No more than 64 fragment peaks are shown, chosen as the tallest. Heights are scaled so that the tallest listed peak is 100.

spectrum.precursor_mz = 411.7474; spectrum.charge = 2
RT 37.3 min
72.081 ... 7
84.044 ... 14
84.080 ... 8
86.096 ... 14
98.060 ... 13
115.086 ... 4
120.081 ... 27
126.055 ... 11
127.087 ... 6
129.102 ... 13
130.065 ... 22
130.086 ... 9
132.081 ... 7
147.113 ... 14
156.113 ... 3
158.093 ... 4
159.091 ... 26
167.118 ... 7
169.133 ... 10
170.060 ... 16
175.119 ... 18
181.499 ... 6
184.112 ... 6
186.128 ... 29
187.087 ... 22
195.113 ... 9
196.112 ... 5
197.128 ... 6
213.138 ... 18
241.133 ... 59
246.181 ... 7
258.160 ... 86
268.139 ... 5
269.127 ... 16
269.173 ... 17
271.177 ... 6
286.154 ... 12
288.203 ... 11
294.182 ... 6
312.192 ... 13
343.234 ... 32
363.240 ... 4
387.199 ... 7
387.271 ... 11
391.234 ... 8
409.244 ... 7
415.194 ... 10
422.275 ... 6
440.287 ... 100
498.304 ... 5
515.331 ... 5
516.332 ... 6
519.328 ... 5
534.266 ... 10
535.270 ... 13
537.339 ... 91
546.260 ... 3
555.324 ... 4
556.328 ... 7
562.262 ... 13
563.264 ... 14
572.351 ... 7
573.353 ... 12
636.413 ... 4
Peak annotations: 147.113 is y1 +K, 246.181 is y2 +V, 343.234 is y3 +P, 440.287 is y4 +P, 537.339 is y5 +P, 269.173 is y5^2+, 636.413 is y6 +V, 286.154 is b2 +WV, 129.102 is y1-H2O, 130.086 is y1-NH3, 422.275 is y4-H2O, 258.160 is a2, 167.118 is int. PP-CO, 169.133 is int. VP-CO, 195.113 is int. PP, 197.128 is int. VP, 294.182 is int. VPP, 391.234 is int. VPPP, 72.081 is V immonium, 84.080 is K-NH3 immonium, 159.091 is W immonium
Assignment: WVPPPVK (near certain, 99%)
Mods: none | Chemical formula: C42H63N9O8 | Bonds covered: 6 of 6 | Protein: NADP-dependent oxidoreductase domain-containing protein (KIW84_057180, A0A9D4X0A7) | Observed mass: 821.480 Da | Order not fixed by the main ion series: none
Looks chimeric with: EREFPGQVLR [z=3] - 175.119 is y1, 288.203 is y2, 387.271 is y3, 415.194 is b3, 515.331 is y4, 562.262 is b4, 572.351 is y5

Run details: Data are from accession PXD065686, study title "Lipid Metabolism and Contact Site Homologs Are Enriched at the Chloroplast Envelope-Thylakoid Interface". Sample from Lathyrus oleraceus. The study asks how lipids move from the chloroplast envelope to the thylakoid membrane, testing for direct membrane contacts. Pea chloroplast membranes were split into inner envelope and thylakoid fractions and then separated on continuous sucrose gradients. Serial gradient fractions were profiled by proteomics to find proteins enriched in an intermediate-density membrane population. The proteins were cleaved with trypsin. The data come from Orbitrap Eclipse.